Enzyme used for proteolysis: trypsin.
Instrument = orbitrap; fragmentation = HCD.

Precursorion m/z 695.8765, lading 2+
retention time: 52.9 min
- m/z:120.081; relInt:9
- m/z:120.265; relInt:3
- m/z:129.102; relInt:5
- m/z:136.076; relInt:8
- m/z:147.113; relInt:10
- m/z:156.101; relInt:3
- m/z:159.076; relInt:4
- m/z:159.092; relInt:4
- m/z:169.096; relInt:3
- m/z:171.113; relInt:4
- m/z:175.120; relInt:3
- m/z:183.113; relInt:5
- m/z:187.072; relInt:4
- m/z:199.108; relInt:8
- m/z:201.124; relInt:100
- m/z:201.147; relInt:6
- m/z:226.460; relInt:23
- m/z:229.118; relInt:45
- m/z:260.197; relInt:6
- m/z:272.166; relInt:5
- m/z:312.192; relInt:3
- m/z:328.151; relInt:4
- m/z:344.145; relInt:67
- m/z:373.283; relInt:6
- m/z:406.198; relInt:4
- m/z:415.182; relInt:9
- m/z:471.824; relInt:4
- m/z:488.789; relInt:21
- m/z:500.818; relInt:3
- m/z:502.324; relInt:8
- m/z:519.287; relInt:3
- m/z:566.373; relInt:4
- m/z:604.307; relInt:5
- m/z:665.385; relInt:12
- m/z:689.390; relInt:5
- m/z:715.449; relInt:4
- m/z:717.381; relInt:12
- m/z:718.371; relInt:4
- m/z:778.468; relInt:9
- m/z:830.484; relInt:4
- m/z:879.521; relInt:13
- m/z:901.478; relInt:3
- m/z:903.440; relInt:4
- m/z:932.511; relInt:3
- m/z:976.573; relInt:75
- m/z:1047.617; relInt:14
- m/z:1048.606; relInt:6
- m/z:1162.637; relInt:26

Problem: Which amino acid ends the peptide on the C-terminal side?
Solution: Lysine (K).

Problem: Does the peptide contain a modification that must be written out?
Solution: No, none.

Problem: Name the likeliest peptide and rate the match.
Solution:
* DLDAPTLYELLK (99%)

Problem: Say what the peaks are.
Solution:
y1-H2O	129.102
immonium Y	136.076
y1	147.113
internal DA-CO	159.076
internal AP	169.096
internal PT-CO	171.113
internal DA	187.072
internal PT	199.108
a2	201.124
b2	229.118
y2	260.197
internal PTL	312.192
b3	344.145
y3	373.283
internal LYE	406.198
b4	415.182
y8++	488.789
y4	502.324
y5	665.385
internal PTLYEL	717.381
y6	778.468
y7	879.521
y8	976.573
y9	1047.617
y10	1162.637

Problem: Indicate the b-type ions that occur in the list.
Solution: b2, b3 and b4.

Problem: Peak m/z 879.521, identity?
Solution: Assignment for m/z 879.521: y7, i.e. the last 7 residues (TLYELLK), charge 1+.

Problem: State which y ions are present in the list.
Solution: y1, y2, y3, y4, y5, y6, y7, y8, y9 and y10.

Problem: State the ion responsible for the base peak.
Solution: Identity of m/z 201.124: a2 - the first 2 residues (DL), charge 1+, minus CO.